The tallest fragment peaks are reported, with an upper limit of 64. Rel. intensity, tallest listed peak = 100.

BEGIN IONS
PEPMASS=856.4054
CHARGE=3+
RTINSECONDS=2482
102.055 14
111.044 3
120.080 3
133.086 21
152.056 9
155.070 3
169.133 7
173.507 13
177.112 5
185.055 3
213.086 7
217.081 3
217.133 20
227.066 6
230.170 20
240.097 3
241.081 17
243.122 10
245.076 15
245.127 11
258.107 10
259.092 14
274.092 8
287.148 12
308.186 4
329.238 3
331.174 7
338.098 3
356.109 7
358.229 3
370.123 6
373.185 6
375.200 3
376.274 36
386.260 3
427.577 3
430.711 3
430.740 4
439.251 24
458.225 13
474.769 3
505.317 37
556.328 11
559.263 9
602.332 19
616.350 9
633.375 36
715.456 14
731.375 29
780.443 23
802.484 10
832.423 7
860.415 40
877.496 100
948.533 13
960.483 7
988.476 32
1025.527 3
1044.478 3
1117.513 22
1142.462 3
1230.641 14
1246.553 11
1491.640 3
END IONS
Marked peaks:
376.274  y1+
505.317  y2+
633.375  y3+
780.443  y4+
877.496  y5+
439.251  y5++
948.533  y6+
474.769  y6++
329.238  b1+
386.260  b2+
602.332  b4+
731.375  b5+
860.415  b6+
988.476  b7+
1117.513  b8+
1246.553  b9+
616.350  y3-NH3+
308.186  y3-H2O++
430.740  y5-NH3++
832.423  a6+
960.483  a7+
217.081  int SE
217.133  int PF-CO
227.066  int ED-H2O
240.097  int EQ-H2O
241.081  int EE-H2O
245.076  int ED
245.127  int PF
258.107  int EQ
259.092  int EE
373.185  int PFQ
102.055  E immonium
120.080  F immonium
230.170  intact tag
First choice: (+229.16)-VGSEEEQEEEDEAPFQEK(+229.16) - confident
Mass error: -0.8 ppm; Share of listed intensity explained: 73%; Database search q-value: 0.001

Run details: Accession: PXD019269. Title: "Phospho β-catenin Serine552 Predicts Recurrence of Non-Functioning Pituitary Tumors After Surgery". The origin of the sample is Homo sapiens. The sample: material: pituitary tumour tissue; clinical group: non-functioning pituitary tumour; extract: TiO2 phosphopeptide enrichment; tmt channels: non-invasive/non-recurrent (126), invasive (127, 129), recurrent (130); fraction: bRPLC fraction 4. The protease here was trypsin. Fragment spectra were generated by HCD and measured on LTQ Orbitrap.